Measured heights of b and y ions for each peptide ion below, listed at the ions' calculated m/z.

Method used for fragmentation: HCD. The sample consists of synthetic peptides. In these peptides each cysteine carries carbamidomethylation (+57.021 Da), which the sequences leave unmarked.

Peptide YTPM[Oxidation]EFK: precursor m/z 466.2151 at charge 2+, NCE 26
147.1128 2 y1
265.1183 30 b2
294.1812 5 y2
334.1596 46 y5^2+
384.6835 3 y6^2+
423.2238 3 y3
570.2592 3 y4
667.3120 100 y5
768.3597 7 y6

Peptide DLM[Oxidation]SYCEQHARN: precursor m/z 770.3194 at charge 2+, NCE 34
133.0608 10 y1
229.1183 54 b2
289.1619 34 y2
360.1990 56 y3
376.1537 46 b3
457.6985 9 y7^2+
463.1857 11 b4
497.2579 59 y4
539.2302 21 y8^2+
582.7462 15 y9^2+
625.3165 46 y5
656.2639 29 y10^2+
704.2927 6 b11^2+
754.3591 40 y6
914.3897 100 y7
1077.4530 39 y8
1164.4851 66 y9
1311.5205 7 y10

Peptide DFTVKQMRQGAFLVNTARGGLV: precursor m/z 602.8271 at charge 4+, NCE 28
118.0863 38 y1
231.1703 6 y2
263.1026 10 b2
337.2032 2 y7^2+
364.1503 17 b3
394.2247 6 y8^2+
463.2187 4 b4
501.3144 11 y5
541.2888 3 b14^3+
563.9788 4 y16^3+
572.3515 45 y6
612.9857 4 b16^3+
631.8192 25 b11^2+
673.3992 39 y7
688.6984 3 b18^3+
705.3533 91 b12^2+
726.7128 26 b20^3+
761.8954 100 b13^2+
764.4074 48 b21^3+
787.4421 87 y8
811.4296 22 b14^2+
845.4645 3 y16^2+
868.4510 12 b15^2+
886.5105 10 y9
1089.5654 4 b20^2+

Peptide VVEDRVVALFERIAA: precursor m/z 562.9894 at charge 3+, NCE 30
161.0921 2 y2
199.1441 12 b2
300.1610 1 b5^2+
349.6952 3 b6^2+
353.6978 2 y6^2+
399.2294 2 b7^2+
410.2398 2 y7^2+
430.2773 3 y4
434.7480 2 b8^2+
559.3198 13 y5
599.3148 6 b5
622.8773 4 y11^2+
680.3908 11 y12^2+
698.3832 8 b6
706.3882 28 y6
707.3961 12 b12^2+
744.9121 100 y13^2+
763.9381 2 b13^2+
794.4463 33 y14^2+
797.4516 5 b7
799.4567 4 b14^2+
819.4723 9 y7
868.4887 16 b8
890.5094 10 y8
981.5728 6 b9
989.5778 1 y9

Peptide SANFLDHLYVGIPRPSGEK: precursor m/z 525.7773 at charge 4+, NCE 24
159.0764 20 b2
273.1194 3 b3
385.7114 3 y7^2+
470.7642 4 y9^2+
484.9368 1 y13^3+
517.2617 3 y5
520.2984 4 y10^2+
523.2791 6 y14^3+
560.9667 15 b15^3+
601.8300 5 y11^2+
609.9966 23 y16^3+
648.0109 100 y17^3+
651.9988 4 b18^3+
658.3721 3 y12^2+
671.6899 10 y18^3+
726.9016 1 y13^2+
770.4155 3 y7
784.4150 3 y14^2+
840.9465 3 b15^2+

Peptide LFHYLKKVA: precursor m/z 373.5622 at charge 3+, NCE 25
189.1234 7 y2
199.6130 1 b3^2+
223.1603 2 y4^2+
261.1598 3 b2
317.2183 3 y3
361.2340 3 y6^2+
398.2187 3 b3
429.7634 56 y7^2+
445.3133 2 y4
465.7816 2 b7^2+
503.2976 100 y8^2+
515.3159 3 b8^2+
558.3973 3 y5
561.2820 2 b4
721.4607 13 y6

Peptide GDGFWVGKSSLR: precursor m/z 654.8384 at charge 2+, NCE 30
173.0557 3 b2
175.1190 6 y1
230.0771 8 b3
373.7296 2 y7^2+
375.2350 4 y3
377.1456 11 b4
462.2671 15 y4
466.7693 24 y8^2+
540.3035 8 y9^2+
563.2249 16 b5
568.8142 40 y10^2+
590.3621 8 y5
647.3835 100 y6
662.2933 7 b6
719.3148 2 b7
746.4519 62 y7
932.5312 41 y8
1079.5996 2 y9
1136.6211 2 y10

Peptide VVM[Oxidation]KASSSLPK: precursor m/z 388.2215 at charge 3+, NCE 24
147.1128 3 y1
199.1441 12 b2
244.1656 24 y2
273.1594 1 b5^2+
316.6754 1 b6^2+
346.1795 1 b3
357.2496 2 y3
409.2425 5 y8^2+
444.2816 4 y4
482.7602 100 y9^2+
531.3137 6 y5
532.2944 94 y10^2+
618.3457 10 y6
689.3828 14 y7
806.4077 2 b8
817.4778 11 y8

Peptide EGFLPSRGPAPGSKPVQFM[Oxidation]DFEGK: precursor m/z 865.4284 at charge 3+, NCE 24
204.1343 13 y2
334.1397 27 b3
480.2453 7 y4
607.2816 13 y10^2+
791.8821 7 y14^2+
844.4312 100 b8
1012.5211 13 b10
1058.0200 7 b20^2+
1074.5308 20 y20^2+
1196.0756 13 b22^2+
1213.5558 27 y10

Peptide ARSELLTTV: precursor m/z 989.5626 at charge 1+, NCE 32
228.1455 49 b2
315.1775 20 b3
320.1816 12 y3
433.2657 9 y4
444.2201 100 b4
557.3042 44 b5
670.3882 39 b6
771.4359 21 b7
872.4836 51 b8

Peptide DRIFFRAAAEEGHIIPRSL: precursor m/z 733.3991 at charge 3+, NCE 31
472.2878 50 y4
585.3719 50 y5
750.8707 50 b13^2+
807.4128 100 b14^2+
863.9548 100 b15^2+

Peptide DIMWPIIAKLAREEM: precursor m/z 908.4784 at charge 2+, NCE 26
229.1183 29 b2
360.1588 100 b3
546.2381 43 b4
635.8630 100 y11^2+
728.9027 71 y12^2+
794.4229 43 y13^2+
833.9529 14 b14^2+
850.9650 14 y14^2+
947.4979 29 y8
1270.7188 86 y11

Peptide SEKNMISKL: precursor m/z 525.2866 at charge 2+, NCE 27
132.1019 15 y1
217.0819 37 b2
260.1969 44 y2
345.1768 11 b3
347.2289 65 y3
395.6918 2 b7^2+
417.2493 100 y7^2+
459.2198 20 b4
459.7393 34 b8^2+
460.3130 22 y4
481.7706 22 y8^2+
590.2603 39 b5
591.3535 22 y5
703.3444 79 b6
705.3964 77 y6
790.3763 66 b7
833.4913 63 y7
918.4713 15 b8
962.5339 2 y8

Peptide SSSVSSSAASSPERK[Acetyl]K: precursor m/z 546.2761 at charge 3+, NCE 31
147.1128 2 y1
159.1128 12 y2^2+
175.0713 14 b2
262.1034 4 b3
350.2110 3 y5^2+
361.1718 2 b4
393.7271 2 y6^2+
437.2431 2 y7^2+
472.7616 5 y8^2+
508.2802 7 y9^2+
551.7962 12 y10^2+
595.3122 24 y11^2+
638.8282 100 y12^2+
688.3624 23 y13^2+
699.4148 14 y5
731.8784 48 y14^2+
775.3945 6 y15^2+
786.4468 8 y6
873.4789 16 y7
944.5160 10 y8
1015.5531 3 y9
1102.5851 3 y10
1189.6172 2 y11
1276.6492 3 y12